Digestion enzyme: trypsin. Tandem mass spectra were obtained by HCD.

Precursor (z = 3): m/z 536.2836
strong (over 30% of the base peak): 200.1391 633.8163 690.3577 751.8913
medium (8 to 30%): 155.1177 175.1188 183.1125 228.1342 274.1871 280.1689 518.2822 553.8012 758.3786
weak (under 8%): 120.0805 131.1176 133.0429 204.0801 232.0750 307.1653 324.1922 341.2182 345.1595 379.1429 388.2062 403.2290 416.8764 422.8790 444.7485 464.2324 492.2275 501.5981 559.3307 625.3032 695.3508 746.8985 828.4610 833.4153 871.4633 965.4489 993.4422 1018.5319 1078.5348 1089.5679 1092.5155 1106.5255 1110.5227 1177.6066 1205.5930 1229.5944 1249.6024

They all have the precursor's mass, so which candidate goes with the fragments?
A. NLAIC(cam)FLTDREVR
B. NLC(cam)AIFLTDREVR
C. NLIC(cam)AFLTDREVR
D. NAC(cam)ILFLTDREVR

Answer: C, NLIC(cam)AFLTDREVR. Counting the matched b and y ions gives 11 for A, 11 for B, 14 for C and 9 for D.

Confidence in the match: 99%
Ion assignments: Imm-F (120.0805), Imm-C(cam) (133.0429), y1 (175.1188), a2 (200.1391), int(C(cam)A-CO) (204.0801), b2 (228.1342), int(C(cam)A) (232.0750), y2 (274.1871), y4++ (280.1689), b3-NH3 (324.1922), b3 (341.2182), int(IC(cam)A) (345.1595), int(C(cam)AF) (379.1429), y6++ (388.2062), y3 (403.2290), y10+++ (422.8790), y7++ (444.7485), int(IC(cam)AF) (492.2275), y8++ (518.2822), y9++ (553.8012), y4 (559.3307), y10-NH3++ (625.3032), y10++ (633.8163), y11++ (690.3577), y12++ (746.8985), y6-NH3 (758.3786), y7-NH3 (871.4633), y8-NH3 (1018.5319), y9-NH3 (1089.5679), y10-NH3 (1249.6024)